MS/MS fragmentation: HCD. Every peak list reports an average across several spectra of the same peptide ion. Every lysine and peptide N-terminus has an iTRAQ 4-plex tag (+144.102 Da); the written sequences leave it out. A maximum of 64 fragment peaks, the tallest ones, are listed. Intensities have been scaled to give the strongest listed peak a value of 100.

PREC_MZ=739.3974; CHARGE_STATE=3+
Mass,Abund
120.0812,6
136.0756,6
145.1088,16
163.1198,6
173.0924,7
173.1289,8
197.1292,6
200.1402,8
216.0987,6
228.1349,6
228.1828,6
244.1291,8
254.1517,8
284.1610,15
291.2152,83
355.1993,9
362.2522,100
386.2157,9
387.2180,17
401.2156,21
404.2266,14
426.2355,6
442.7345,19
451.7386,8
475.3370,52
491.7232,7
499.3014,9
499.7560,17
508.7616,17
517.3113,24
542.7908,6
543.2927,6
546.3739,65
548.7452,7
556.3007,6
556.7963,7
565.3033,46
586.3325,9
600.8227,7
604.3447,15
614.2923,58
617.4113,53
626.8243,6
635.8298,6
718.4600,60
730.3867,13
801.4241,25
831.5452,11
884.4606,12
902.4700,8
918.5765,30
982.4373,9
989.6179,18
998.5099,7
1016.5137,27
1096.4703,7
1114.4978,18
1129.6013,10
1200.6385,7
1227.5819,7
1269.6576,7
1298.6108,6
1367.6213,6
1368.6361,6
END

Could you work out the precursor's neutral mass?
Evaluating 3 × (m/z − 1.00728) gives 2215.170 Da.

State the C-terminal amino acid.
The residue is lysine (K).

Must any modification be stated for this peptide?
Yes, it has phosphorylation on S7.

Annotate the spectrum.
y1 291.22 | y2 362.25 | y3 475.34 | y4 546.37 | y5 617.41 | y6 718.46 | y7 831.55 | y8 918.58 | y9 989.62 | b3 404.23 | b4 517.31 | b5 604.34 | b10 1114.50 | b11 1227.58 | b12 1298.61 | b3-H2O 386.22 | b4-H2O 499.30 | b5-H2O 586.33 | b7-H3PO4 730.39 | b8-H3PO4 801.42 | b9-H3PO4 902.47 | b9-H2O 982.44 | b10-H3PO4 1016.51 | b11-H3PO4 1129.60 | b12-H3PO4 1200.64 | AT internal 173.09 | NL-CO internal 200.14 | TN internal 216.10 | NL internal 228.13 | TAA internal 244.13 | cleaved tag 145.11

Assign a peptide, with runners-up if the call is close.
SATISGS[Phospho]ATNLASLTAALAK, probability 95%

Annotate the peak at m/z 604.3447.
What appears at m/z 604.3447 is b5, namely the first 5 residues (SATIS), charge 1+.

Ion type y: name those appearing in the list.
y1, y2, y3, y4, y5, y6, y7, y8 and y9.